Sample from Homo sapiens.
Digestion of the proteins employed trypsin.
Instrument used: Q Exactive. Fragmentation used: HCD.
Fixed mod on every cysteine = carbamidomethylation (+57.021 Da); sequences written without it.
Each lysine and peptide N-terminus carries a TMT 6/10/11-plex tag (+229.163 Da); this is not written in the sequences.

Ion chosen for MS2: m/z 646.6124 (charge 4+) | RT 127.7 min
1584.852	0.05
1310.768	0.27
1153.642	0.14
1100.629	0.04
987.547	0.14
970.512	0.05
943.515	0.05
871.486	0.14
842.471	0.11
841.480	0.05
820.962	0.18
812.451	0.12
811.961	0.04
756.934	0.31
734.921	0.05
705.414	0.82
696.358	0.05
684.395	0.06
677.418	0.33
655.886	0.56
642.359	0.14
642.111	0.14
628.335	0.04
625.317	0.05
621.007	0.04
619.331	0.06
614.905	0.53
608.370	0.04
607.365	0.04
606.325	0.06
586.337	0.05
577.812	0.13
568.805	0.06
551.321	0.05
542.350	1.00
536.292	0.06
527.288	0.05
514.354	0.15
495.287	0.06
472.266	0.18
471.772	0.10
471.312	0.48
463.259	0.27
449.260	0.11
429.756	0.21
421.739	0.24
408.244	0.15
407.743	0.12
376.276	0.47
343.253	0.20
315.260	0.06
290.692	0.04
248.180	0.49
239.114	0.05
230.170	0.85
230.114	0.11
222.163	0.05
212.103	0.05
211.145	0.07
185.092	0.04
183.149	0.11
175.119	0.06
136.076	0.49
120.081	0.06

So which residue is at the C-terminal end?
K, that is, lysine.

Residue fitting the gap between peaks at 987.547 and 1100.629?
Peak-to-peak difference 113.082; matches leucine or isoleucine (L/I), residue mass 113.084.

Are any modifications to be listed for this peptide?
No reportable modification.

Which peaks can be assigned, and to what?
  376.276 y1
  429.756 y4²⁺
  987.547 y5
  1100.629 y6
  607.365 y7²⁺
  1310.768 y8
  655.886 y8²⁺
  756.934 y10²⁺
  820.962 y11²⁺
  871.486 y12²⁺
  343.253 b1
  471.312 b2
  542.350 b3
  705.414 b4
  842.471 b5
  421.739 b5²⁺
  943.515 b6
  472.266 b6²⁺
  536.292 b7²⁺
  841.480 y4-NH3
  970.512 y5-NH3
  811.961 y11-H2O²⁺
  812.451 y11-NH3²⁺
  463.259 b6-H2O²⁺
  527.288 b7-H2O²⁺
  577.812 b8-H2O²⁺
  628.335 b9-H2O²⁺
  315.260 a1
  514.354 a3
  677.418 a4
  642.111 precursor-H2O⁴⁺
  642.359 precursor-NH3⁴⁺
  183.149 int PL-CO
  211.145 int PL
  212.103 int TQ-H2O
  230.114 int TQ
  239.114 int HT
  136.076 imm. Y
  230.170 intact tag

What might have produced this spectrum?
{"LQAYHTQTTPLIEYYRK": 0.99}

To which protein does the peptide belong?
Adenylate kinase 2, mitochondrial (AK2, P54819), residues 187 to 203.

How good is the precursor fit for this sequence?
The calculated value is m/z 646.6138, and the resulting error is -2.2 ppm.

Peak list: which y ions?
y1, y4, y5, y6, y7, y8, y10, y11 and y12.